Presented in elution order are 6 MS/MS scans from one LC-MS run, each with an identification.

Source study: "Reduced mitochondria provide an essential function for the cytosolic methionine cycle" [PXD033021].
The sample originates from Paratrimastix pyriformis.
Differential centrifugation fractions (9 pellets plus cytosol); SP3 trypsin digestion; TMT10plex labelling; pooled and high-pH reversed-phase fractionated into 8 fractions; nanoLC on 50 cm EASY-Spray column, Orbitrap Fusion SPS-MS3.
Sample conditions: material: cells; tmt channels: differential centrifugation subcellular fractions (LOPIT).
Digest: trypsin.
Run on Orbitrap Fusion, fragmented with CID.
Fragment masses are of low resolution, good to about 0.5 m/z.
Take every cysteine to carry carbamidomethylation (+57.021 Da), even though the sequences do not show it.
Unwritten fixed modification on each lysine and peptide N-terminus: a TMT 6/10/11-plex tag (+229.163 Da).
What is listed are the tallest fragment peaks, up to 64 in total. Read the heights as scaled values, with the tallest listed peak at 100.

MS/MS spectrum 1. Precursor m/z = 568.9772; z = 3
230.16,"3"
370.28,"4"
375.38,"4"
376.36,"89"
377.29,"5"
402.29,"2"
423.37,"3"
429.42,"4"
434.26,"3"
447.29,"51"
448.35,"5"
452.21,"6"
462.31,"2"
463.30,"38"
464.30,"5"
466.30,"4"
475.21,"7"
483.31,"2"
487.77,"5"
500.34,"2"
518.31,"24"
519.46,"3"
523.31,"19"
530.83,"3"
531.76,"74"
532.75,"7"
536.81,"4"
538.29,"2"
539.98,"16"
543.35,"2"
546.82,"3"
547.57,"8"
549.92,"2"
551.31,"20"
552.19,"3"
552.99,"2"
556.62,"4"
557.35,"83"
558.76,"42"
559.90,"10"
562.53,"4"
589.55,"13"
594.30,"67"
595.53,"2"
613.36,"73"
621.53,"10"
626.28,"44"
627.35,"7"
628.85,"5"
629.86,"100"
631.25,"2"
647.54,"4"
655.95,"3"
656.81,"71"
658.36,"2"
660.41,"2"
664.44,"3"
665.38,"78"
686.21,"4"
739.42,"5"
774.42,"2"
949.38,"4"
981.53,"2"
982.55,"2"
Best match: SVDADGAEAAAAAK - 0.99
Taxon: Paratrimastix pyriformis
Neutral mass: 1703.910 Da
Annotation: 376.36: y1+ | 377.29: y1+ isotope | 429.42: y2-H2O+ | 447.29: y2+ | 448.35: y2+ isotope | 466.30: y8++ | 518.31: y3+ | 519.46: y3+ isotope | 523.31: b9++ | 558.76: b10++ | 589.55: y4+ | 594.30: b11++ | 629.86: b12++ | 660.41: y5+ | 665.38: b13++ | 774.42: b6+

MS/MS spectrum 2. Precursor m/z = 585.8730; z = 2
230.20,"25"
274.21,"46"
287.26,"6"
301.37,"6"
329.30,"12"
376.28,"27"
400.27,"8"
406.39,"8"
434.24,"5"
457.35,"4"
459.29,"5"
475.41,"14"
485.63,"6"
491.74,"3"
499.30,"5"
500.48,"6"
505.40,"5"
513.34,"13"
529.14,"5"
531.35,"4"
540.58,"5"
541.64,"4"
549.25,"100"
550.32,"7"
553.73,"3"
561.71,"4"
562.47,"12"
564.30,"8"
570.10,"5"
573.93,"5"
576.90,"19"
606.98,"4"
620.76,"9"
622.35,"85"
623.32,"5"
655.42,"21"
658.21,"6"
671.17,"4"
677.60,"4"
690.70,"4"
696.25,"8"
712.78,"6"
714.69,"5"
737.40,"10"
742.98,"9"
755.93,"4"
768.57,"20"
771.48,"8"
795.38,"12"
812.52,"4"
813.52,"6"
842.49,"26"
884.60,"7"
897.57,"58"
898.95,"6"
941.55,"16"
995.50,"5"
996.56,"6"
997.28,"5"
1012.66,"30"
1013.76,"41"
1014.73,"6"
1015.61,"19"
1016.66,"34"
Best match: VALAAIEVR - 0.85
Taxon: Paratrimastix pyriformis
Neutral mass: 1169.731 Da
Annotation: 274.21: y2+ | 301.37: a1+ | 329.30: b1+ | 400.27: b2+ | 499.30: y4-NH3+ | 513.34: b3+ | 576.90: precursor-H2O++ | 655.42: b5+ | 768.57: b6+ | 771.48: y7+ | 842.49: y8+ | 897.57: b7+ | 996.56: b8+

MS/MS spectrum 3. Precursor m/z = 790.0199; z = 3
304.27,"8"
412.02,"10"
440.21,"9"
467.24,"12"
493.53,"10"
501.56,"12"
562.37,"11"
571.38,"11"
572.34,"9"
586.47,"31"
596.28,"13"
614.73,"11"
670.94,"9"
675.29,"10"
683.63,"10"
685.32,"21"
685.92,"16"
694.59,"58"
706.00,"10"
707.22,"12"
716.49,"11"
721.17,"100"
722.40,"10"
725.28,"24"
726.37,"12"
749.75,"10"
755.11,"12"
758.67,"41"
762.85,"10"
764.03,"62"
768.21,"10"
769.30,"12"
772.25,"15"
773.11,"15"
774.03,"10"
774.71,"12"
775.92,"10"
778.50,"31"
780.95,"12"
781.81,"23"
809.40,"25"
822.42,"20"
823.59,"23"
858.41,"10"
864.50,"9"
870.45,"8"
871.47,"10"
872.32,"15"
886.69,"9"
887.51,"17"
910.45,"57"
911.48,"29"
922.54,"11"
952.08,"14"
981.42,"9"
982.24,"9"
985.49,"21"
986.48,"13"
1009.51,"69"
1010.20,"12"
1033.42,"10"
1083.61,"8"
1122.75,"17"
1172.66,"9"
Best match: SMNIM[Oxidation]YWDTAGQEEYER - 0.85
Taxon: Paratrimastix pyriformis
Neutral mass: 2367.038 Da
Annotation: 304.27: y2+ | 467.24: y3+ | 562.37: b3+ | 586.47: b7++ | 596.28: y4+ | 675.29: b4+ | 694.59: b9++ | 721.17: b10-H2O++ | 725.28: y5+ | 726.37: y5+ isotope | 758.67: b11++ | 822.42: b5+ | 910.45: y7+ | 911.48: y7+ isotope | 981.42: y8+ | 985.49: b6+ | 986.48: b6+ isotope | 1033.42: b15++

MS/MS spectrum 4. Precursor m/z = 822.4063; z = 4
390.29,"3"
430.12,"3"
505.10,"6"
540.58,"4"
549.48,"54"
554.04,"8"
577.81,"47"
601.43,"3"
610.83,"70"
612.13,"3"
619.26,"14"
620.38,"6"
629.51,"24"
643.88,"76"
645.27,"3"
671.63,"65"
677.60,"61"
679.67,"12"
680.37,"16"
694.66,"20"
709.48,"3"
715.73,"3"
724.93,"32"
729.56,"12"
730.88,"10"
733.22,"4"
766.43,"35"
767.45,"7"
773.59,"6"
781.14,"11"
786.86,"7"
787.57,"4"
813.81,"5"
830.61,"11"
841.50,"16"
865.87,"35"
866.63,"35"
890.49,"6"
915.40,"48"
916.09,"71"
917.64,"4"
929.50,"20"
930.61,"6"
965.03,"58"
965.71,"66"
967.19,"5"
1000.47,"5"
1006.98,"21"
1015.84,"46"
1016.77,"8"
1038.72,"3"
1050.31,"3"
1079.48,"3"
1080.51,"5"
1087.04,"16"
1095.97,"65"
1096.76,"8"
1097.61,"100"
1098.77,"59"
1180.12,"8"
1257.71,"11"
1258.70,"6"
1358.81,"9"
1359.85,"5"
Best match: ETAEAYLGRPVENAVVTCPAYFNDSQR - 0.99
Neutral mass: 3285.596 Da
Annotation: 390.29: y3+ | 549.48: y9++ | 601.43: y5-H2O+ | 610.83: b9++ | 619.26: y5+ | 620.38: y5+ isotope | 629.51: y10++ | 729.56: y12++ | 766.43: y6+ | 767.45: y6+ isotope | 773.59: b12++ | 830.61: b13++ | 865.87: b14++ | 915.40: b15++ | 929.50: y7+ | 930.61: y7+ isotope | 965.03: b16++ | 1000.47: y8+ | 1006.98: b17-H2O++ or b17-NH3++ | 1015.84: b17++ | 1079.48: y9-H2O+ | 1080.51: y9-NH3+ | 1087.04: b18-H2O++ or b18-NH3++ | 1095.97: b18++ | 1097.61: y9+ | 1098.77: y9+ isotope | 1257.71: y10+ | 1258.70: y10+ isotope | 1358.81: y11+ | 1359.85: y11+ isotope

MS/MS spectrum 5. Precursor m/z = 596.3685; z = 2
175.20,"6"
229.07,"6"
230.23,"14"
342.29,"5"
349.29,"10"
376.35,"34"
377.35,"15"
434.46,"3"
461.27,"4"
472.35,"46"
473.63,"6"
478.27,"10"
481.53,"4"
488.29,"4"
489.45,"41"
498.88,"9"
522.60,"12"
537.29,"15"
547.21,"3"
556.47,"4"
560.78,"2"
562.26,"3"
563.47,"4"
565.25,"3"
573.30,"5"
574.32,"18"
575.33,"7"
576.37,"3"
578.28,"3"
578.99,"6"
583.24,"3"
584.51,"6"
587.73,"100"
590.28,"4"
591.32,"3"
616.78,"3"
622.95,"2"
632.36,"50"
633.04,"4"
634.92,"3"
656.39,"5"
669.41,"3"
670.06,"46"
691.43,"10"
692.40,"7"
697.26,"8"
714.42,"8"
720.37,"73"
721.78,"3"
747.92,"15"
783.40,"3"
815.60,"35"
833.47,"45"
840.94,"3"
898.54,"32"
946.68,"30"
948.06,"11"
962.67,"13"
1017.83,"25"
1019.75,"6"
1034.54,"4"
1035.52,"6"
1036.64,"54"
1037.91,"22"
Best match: FTLELLAR - 0.98
Taxon: Paratrimastix pyriformis
Neutral mass: 1190.722 Da
Annotation: 175.20: y1+ | 342.29: y3-NH3+ | 349.29: a1+ | 472.35: y4+ | 478.27: b2+ | 563.47: a3+ | 573.30: b3-H2O+ | 587.73: precursor-H2O++ | 714.42: y6+ | 720.37: b4+ | 815.60: y7+ | 833.47: b5+ | 946.68: b6+ | 1017.83: b7+

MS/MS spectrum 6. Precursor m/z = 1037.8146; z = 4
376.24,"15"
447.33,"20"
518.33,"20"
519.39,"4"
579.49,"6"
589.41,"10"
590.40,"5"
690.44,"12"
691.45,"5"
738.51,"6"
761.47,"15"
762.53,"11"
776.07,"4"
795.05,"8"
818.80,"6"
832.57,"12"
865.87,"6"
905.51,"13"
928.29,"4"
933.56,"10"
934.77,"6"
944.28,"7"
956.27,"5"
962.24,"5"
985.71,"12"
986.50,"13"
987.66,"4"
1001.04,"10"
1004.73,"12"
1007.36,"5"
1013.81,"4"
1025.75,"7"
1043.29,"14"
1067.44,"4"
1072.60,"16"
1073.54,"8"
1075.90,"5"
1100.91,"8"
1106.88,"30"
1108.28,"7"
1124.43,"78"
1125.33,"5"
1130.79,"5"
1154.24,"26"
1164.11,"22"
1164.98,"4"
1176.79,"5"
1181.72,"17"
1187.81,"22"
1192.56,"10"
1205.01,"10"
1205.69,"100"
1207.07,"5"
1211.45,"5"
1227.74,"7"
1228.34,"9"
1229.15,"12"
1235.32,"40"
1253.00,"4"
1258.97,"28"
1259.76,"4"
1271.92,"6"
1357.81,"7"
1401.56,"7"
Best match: FSAPAPKPTVDDSDIAAALGASATSTATAATAATAAAK - 0.99
Taxon: Paratrimastix pyriformis
Neutral mass: 4147.229 Da
Annotation: 376.24: y1+ | 447.33: y2+ | 518.33: y3+ | 519.39: y3+ isotope | 579.49: b7++ | 589.41: y4+ | 590.40: y4+ isotope | 690.44: y5+ | 691.45: y5+ isotope | 761.47: y6+ | 832.57: y7+ | 933.56: y8+ | 986.50: y9-H2O+ | 1106.88: b18++ | 1164.11: b19++ | 1176.79: y11+ | 1192.56: b20++ | 1205.69: y35+++ | 1227.74: b21++ | 1229.15: y36+++